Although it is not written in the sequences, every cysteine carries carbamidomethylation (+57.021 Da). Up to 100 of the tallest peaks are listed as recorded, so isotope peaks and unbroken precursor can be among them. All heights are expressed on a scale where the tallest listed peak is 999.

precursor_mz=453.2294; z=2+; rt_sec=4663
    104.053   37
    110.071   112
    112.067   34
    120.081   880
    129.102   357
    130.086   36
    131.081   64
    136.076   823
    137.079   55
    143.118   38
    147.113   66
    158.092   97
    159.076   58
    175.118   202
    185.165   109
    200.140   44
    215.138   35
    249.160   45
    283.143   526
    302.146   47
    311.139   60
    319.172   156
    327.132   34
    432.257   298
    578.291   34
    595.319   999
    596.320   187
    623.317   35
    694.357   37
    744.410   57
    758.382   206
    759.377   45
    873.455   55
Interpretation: FYYLSGR [confident]
Mods: none
Formula: C44H60N10O11
Monoisotopic mass: 904.4443 Da
Cleavages seen: 5 of 6
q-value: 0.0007
Residues whose order the peaks leave open: S5-G6
Peak identities: y5 (595.319) | immonium F (120.081) | immonium Y (136.076) | a2 (283.143) | y4 (432.257) | y6 (758.382) | y1 (175.118) | y5 M+1 (596.320) | y3 (319.172) | y1-NH3 (158.092) | b2 (311.139) | immonium Y M+1 (137.079) | y3-NH3 (302.146) | y5-NH3 (578.291) | int. YY (327.132)

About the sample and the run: Enzymatic digestion was performed using trypsin. Run on Q Exactive.